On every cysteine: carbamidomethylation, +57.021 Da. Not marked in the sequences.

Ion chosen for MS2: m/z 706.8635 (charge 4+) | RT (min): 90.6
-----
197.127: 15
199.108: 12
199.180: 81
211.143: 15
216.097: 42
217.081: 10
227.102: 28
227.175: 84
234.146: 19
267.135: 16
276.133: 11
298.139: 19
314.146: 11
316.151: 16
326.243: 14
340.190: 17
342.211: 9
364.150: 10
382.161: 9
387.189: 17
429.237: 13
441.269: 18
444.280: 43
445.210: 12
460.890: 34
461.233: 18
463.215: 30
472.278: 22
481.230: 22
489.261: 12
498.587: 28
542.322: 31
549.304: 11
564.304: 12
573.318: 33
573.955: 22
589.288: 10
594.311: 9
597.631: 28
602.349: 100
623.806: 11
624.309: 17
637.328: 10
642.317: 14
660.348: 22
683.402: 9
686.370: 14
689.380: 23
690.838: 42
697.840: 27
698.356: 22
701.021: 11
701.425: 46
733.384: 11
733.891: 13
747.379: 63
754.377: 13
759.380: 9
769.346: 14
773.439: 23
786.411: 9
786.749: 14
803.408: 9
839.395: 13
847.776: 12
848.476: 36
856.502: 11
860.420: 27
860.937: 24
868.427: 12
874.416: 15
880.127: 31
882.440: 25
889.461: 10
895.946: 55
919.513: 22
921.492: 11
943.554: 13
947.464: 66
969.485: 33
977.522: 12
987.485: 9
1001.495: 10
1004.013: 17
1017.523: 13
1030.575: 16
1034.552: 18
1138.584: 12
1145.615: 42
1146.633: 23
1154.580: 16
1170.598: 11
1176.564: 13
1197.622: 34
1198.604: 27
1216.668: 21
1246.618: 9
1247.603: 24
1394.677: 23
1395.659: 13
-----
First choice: ADPPSPAVHPFSHPELPEAFVGTPISK (90%)
PTMs: none
Formula: C131H194N32O38
Calculated mass: 2823.4232 Da
Intensity explained: 26%
Bonds covered: 11 of 26
Taxon: Cricetulus griseus
Observed mass: 2823.425 Da
Order taken from the database: A1-D2, P4-S5, P6-P10, F11-L16, P17-E18, G22-T23, P24-I25, S26-K27
Ions assigned:
234.15 y2
444.28 y4
602.35 y6
701.43 y7
848.48 y8
919.51 y9
1145.62 y11
573.32 y11^2
786.41 y22^3
847.78 y24^3
880.13 y25^3
660.35 y25^4
969.49 b10
683.40 y7-H2O
342.21 y7-H2O^2
1030.58 y10-H2O
564.30 y11-H2O^2
733.89 y14-H2O^2
1170.60 y22-NH3^2
298.14 internal PEA
445.21 internal PEAF
549.30 internal PPSPAV
786.75 y22^3 M+1

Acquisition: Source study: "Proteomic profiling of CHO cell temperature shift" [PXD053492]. The origin of the sample is Cricetulus griseus. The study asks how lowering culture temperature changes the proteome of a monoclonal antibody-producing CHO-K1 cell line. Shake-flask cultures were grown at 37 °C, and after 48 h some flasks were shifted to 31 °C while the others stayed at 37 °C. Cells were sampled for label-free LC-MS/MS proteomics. Conditions of this sample: strain: CHO-K1 (monoclonal antibody producing); material: cells; medium: SFM-II; treatment: temperature shift to 31 °C. Proteins were subjected to digestion with trypsin. Run on Orbitrap Eclipse, fragmented with HCD.